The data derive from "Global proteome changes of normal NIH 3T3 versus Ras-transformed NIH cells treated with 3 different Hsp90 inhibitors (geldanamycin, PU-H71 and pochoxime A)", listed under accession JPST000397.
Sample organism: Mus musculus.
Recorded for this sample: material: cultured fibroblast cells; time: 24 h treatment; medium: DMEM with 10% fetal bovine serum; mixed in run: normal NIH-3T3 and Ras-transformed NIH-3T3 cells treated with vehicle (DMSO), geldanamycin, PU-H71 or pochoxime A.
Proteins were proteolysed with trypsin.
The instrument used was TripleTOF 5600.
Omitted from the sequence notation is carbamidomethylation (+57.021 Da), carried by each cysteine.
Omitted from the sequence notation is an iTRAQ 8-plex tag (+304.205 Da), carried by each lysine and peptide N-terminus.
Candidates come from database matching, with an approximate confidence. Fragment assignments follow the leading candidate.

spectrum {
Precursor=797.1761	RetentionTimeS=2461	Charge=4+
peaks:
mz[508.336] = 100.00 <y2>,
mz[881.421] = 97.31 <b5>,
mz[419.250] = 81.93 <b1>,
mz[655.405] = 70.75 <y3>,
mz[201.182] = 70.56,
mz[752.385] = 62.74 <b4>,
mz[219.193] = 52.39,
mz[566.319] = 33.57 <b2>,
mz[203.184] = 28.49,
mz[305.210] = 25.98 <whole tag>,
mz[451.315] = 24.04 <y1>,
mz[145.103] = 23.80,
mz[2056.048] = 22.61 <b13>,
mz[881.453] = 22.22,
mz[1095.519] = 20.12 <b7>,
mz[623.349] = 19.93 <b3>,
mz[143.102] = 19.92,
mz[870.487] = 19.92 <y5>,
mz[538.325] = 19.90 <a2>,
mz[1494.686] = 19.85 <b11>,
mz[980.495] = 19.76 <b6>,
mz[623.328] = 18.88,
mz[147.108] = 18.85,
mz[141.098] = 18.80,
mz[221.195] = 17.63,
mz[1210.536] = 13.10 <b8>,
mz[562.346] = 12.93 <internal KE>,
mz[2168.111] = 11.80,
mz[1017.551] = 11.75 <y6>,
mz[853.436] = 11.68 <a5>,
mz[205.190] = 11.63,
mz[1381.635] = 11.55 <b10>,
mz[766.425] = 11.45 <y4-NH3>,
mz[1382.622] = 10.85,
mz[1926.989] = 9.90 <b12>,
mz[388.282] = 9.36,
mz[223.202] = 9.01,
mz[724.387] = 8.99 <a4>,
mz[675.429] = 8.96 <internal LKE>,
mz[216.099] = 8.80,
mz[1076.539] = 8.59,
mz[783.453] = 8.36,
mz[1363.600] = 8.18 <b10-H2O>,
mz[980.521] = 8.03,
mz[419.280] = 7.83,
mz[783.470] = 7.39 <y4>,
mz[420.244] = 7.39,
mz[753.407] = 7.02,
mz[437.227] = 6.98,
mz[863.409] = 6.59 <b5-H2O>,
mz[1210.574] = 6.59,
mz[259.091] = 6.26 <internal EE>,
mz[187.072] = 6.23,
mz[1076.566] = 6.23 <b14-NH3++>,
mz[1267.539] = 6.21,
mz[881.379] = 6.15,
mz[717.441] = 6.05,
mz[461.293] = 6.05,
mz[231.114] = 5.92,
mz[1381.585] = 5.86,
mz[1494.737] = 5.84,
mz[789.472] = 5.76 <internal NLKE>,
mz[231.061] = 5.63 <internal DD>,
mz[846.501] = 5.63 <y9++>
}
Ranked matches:
  NFGEEVDDGNLKELFSQFGK (99%)
Modified residues: only the fixed ones
Precursor error: -1.7 ppm
Matched intensity: 63%
Bonds covered: 18 of 19
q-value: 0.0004
Source protein: Polyadenylate-binding protein (Pabpc4, Q6PHQ9)
Measured neutral mass: 3184.675 Da
Residues whose order the peaks leave open: G9-N10